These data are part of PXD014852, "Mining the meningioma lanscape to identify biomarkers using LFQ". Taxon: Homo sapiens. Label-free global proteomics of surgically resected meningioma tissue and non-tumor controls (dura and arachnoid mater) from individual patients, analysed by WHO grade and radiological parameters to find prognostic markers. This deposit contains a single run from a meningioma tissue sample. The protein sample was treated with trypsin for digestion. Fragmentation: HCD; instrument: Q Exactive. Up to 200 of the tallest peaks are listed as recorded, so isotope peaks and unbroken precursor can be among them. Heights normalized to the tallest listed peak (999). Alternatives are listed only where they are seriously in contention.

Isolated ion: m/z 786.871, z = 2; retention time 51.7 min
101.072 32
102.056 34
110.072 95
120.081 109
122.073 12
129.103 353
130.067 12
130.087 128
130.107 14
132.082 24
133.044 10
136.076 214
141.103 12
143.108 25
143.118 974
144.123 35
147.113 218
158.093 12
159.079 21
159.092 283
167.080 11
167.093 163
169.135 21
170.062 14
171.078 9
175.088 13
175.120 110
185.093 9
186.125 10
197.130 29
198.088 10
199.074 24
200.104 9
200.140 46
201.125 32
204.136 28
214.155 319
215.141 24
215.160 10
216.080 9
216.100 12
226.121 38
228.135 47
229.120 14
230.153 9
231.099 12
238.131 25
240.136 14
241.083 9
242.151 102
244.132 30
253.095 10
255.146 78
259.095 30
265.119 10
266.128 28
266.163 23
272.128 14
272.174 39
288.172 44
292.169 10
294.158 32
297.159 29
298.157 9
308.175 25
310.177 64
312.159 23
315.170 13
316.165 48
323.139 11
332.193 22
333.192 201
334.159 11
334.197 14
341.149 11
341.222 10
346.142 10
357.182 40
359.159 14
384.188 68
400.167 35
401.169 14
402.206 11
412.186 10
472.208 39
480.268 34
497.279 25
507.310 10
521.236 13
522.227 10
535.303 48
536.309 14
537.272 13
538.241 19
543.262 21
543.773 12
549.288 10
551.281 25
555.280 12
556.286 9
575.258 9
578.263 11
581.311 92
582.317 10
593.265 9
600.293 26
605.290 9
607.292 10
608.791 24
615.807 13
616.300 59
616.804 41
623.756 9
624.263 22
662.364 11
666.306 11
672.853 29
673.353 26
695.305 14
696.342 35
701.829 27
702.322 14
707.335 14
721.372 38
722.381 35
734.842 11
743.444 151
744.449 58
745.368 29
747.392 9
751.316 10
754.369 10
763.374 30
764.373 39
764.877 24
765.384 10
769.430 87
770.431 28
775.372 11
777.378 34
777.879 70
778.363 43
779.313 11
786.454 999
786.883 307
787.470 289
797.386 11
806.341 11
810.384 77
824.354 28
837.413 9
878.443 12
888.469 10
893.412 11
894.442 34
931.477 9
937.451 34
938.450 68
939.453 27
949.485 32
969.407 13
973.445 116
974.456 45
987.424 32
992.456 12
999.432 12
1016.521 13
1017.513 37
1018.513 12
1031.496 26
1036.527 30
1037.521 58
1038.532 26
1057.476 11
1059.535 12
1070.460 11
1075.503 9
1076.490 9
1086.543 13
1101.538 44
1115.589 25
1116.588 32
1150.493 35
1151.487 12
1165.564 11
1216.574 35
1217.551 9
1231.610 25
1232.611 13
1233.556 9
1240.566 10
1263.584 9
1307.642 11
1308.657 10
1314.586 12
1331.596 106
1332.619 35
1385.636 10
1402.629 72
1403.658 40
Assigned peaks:
- y1 +K, 147.113
- y2 +W, 333.192
- y3 +F, 480.268
- y4 +T, 581.311
- y5 +D, 696.342
- y6 +N, 810.384
- y7 +Y, 973.445
- y8 +K, 1101.538
- y8++, 551.281
- y9 +D, 1216.574
- y9++, 608.791
- y10 +D, 1331.596
- y10++, 666.306
- y11 +A, 1402.629
- y11++, 701.829
- b2 +[Carbamidomethyl]-IA, 242.151
- b3 +D, 357.182
- b4 +D, 472.208
- b5 +K, 600.293
- b6 +Y, 763.374
- b8 +ND, 992.456
- b10 +TF, 1240.566
- y1-H2O, 129.103
- y1-NH3, 130.087
- y2-NH3, 316.165
- y10-NH3, 1314.586
- y11-NH3, 1385.636
- b6-H2O, 745.368
- b9-H2O++, 538.241
- a1, 143.118
- a2, 214.155
- p-H2O++, 777.879
- p-NH3++, 778.363
- internal DK, 244.132
- internal KY, 292.169
- internal FW, 334.159
- internal DDK, 359.159
- internal DKYN, 521.236
- internal DDKY, 522.227
- imm(F), 120.081
- imm(Y), 136.076
- imm(W), 159.092
- y1-H2O isotope, 130.107
- a1 isotope, 144.123
- a2 isotope, 215.160
- y2 isotope, 334.197
- y4 isotope, 582.317
- y7 isotope, 974.456
Hits:
1. [Carbamidomethyl]-IADDKYNDTFWK	strong
Elemental formula: C72H101N17O23 | Matched intensity: 44% | Bonds covered: 11 of 11 | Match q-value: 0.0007 | Protein's organism: Homo sapiens | Observed mass: 1571.727 Da | Residues whose order the peaks leave open: none